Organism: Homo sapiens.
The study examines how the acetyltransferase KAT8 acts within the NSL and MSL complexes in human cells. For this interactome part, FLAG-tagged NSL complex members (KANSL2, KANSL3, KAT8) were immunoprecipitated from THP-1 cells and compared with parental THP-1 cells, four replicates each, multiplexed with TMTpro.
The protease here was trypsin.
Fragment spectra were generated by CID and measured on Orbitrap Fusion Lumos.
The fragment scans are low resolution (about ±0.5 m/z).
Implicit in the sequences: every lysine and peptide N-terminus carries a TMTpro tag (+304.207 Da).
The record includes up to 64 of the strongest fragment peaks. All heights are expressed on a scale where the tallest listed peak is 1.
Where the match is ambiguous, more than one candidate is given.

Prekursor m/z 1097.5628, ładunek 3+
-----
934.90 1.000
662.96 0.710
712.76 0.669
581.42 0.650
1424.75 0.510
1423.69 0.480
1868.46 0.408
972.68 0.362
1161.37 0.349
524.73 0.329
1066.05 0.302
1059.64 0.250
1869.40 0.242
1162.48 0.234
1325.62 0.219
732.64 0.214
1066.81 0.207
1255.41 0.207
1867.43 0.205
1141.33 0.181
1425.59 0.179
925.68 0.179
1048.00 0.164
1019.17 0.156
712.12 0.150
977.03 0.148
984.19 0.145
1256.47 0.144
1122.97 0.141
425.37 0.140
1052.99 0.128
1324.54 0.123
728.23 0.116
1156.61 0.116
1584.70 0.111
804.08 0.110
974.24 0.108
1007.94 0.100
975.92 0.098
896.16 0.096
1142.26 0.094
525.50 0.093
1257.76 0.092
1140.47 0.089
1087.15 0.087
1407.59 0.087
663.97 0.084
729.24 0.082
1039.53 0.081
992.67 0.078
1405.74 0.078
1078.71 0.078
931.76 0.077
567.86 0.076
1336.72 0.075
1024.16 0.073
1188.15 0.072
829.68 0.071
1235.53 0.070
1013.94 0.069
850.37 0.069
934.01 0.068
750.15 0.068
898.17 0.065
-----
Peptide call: GSITSVQAIYVPADDLTDPAPATTFAHLD (90%)
Modified residues: only the fixed ones | Molecular formula: C141[13C]7H229N33[15N]2O49 | Error: -0.4 ppm | From protein: ATP synthase F(1) complex subunit beta, mitochondrial (ATP5F1B, P06576) | Organism: Homo sapiens | Order not shown by the fragments: G1-S5, V6-A8, P12-A13, D15-T17, P19-A22, T23-D29
Fragment matches: 524.73 b(8)++; 581.42 b(9)++; 662.96 b(4)+ or b(10)++; 750.15 b(5)+; 804.08 y(7)+; 850.37 y(16)++; 934.90 y(18)++; 984.19 y(19)++; 1140.47 y(11)+; 1161.37 b(9)+; 1162.48 b(9)+ 13C; 1255.41 y(12)+; 1256.47 y(12)+ 13C; 1324.54 b(10)+; 1405.74 b(11)-H2O+; 1423.69 b(11)+; 1424.75 b(11)+ 13C; 1584.70 y(15)+; 1867.43 y(18)+